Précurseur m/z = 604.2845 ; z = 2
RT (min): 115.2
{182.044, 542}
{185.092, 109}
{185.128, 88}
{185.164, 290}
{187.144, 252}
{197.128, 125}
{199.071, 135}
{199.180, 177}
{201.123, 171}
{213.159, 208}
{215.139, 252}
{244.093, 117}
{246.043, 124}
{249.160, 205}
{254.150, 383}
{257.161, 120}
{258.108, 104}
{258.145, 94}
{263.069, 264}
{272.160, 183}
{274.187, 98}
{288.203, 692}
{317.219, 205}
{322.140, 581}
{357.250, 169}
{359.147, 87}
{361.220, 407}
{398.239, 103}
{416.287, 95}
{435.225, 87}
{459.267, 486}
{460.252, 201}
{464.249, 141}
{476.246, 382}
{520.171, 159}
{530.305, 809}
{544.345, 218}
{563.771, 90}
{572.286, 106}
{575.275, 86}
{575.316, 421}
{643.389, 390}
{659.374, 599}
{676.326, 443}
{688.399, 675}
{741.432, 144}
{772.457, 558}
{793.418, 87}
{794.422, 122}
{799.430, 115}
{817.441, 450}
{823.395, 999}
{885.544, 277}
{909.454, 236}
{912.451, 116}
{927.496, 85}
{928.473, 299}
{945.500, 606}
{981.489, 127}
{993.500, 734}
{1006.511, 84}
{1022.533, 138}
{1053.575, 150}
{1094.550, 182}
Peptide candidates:
1) DM(+15.99)QELVDSVR (firm)
PTMs: oxidation on M2
Calculated monoisotopic mass: 1206.5551 Da
Mass error: -0.5 ppm
Bonds covered: 7 of 9
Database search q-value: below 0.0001
Identified fragments: 199.071 is b2-64; 257.161 is y2-17; 263.069 is b2; 274.187 is y2; 361.220 is y3; 464.249 is y8-18^2; 476.246 is y4; 520.171 is b4; 572.286 is p-64^2; 575.316 is y5; 688.399 is y6; 799.430 is y7-18; 817.441 is y7; 927.496 is y8-18; 928.473 is y8-17; 945.500 is y8
Likely co-fragmented peptide: LTGIFTDGDLR, 2+, precursor 604.32. Ions: 215.139 is b2; 272.160 is b3; 288.203 is y2; 460.252 is y4; 575.275 is y5; 676.326 is y6; 823.395 is y7; 993.500 is y9; 1094.550 is y10

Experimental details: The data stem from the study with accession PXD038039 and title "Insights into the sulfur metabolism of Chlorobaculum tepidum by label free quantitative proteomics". The sample analysed here came from Chlorobaculum tepidum TLS. Recorded for this sample: material: whole cell lysate; time: 20 hours post incubation. Protease for the digest: trypsin. The fragments were produced by HCD.